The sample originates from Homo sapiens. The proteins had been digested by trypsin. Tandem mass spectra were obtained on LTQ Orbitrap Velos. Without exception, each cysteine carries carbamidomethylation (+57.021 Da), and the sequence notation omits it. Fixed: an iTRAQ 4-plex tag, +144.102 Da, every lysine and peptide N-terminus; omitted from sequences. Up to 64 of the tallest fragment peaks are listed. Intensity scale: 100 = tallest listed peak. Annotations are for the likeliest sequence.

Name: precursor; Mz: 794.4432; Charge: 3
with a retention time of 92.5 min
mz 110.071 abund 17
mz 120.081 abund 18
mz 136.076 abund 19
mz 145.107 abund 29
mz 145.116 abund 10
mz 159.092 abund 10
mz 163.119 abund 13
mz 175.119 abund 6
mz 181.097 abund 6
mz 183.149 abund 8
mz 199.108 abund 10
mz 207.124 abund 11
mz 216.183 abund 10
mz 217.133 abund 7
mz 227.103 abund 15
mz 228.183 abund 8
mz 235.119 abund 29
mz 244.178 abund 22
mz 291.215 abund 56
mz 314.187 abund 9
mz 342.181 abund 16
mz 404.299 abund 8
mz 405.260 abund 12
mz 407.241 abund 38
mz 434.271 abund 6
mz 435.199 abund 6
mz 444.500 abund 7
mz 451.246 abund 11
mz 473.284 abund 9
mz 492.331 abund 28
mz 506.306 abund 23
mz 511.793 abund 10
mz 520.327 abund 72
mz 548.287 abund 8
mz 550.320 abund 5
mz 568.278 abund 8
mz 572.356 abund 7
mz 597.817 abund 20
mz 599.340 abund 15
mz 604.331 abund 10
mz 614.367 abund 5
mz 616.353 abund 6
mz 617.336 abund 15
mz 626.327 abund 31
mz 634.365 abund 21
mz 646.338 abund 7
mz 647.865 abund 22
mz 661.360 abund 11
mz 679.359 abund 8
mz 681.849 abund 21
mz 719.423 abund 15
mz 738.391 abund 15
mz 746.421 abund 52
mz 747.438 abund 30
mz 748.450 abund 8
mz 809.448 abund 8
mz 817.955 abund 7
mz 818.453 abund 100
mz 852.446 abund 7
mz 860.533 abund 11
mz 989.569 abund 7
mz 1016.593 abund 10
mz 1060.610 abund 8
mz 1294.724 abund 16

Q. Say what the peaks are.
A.
818.453 → y13^2
520.327 → b3
291.215 → y1
746.421 → b5
407.241 → b2
235.119 → internal PH
145.107 → tag ion
492.331 → a3
506.306 → y3
647.865 → y10^2
244.178 → b1
634.365 → y4
136.076 → immonium Y
120.081 → immonium F
110.071 → immonium H
342.181 → internal PPF
1294.724 → y10
227.103 → internal PE
617.336 → y4-NH3
599.340 → y9^2
405.260 → y2
207.124 → internal PH-CO
661.360 → b10^2
860.533 → y6
216.183 → a1
199.108 → internal PE-CO
809.448 → y13-H2O^2
1060.610 → y8
568.278 → internal PEPPF
548.287 → internal PHAEL
989.569 → y7
616.353 → y4-H2O
435.199 → internal PHAE

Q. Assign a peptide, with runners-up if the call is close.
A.
1. VYLPEPPFPHAELIQTNK (prob. 99%)